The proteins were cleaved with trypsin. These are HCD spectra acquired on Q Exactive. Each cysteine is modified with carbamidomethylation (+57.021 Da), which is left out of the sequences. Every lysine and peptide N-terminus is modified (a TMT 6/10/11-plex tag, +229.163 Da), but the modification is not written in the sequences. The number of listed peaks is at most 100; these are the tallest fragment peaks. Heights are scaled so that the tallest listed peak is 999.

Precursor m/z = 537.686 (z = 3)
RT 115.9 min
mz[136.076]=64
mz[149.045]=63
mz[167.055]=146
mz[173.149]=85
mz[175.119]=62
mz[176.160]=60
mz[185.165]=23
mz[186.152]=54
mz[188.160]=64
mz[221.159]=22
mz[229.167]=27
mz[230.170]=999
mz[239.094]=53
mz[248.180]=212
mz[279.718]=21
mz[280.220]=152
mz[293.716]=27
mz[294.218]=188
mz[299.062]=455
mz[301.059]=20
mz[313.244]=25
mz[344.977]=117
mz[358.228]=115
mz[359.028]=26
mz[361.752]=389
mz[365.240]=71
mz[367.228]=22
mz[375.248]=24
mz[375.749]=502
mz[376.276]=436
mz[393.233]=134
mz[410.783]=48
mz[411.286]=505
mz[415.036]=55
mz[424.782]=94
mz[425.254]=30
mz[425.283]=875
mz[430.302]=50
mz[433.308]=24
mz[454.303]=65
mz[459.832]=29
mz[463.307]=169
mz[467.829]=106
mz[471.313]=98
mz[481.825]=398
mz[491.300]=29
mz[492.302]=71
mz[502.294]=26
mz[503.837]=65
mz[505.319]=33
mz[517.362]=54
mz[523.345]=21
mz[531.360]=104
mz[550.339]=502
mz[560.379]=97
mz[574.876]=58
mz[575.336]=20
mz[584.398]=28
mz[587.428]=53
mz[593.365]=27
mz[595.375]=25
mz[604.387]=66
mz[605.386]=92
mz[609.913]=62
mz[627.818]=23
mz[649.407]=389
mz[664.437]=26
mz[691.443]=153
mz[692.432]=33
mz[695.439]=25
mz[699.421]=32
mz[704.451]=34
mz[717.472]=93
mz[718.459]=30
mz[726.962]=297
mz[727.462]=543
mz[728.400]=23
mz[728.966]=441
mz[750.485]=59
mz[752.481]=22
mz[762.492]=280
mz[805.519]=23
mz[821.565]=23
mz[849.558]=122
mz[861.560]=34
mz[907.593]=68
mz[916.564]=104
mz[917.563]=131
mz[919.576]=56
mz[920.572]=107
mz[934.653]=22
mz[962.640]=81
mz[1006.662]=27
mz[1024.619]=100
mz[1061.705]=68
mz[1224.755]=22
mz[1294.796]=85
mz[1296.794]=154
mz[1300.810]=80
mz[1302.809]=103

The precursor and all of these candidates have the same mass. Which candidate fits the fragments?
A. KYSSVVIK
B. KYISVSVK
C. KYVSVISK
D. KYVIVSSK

The answer is D. Ion matches (b and y): 7 for A, 7 for B, 12 for C and 18 for D.

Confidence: confident, 99%
Fragment matches:
376.276: y1
463.307: y2
550.339: y3
649.407: y4
762.492: y5
861.560: y6
1024.619: y7
587.428: b1
294.218: b1 2+
750.485: b2
375.749: b2 2+
849.558: b3
425.283: b3 2+
962.640: b4
481.825: b4 2+
1061.705: b5
531.360: b5 2+
574.876: b6 2+
821.565: a3
934.653: a4
136.076: Y immonium
230.170: whole tag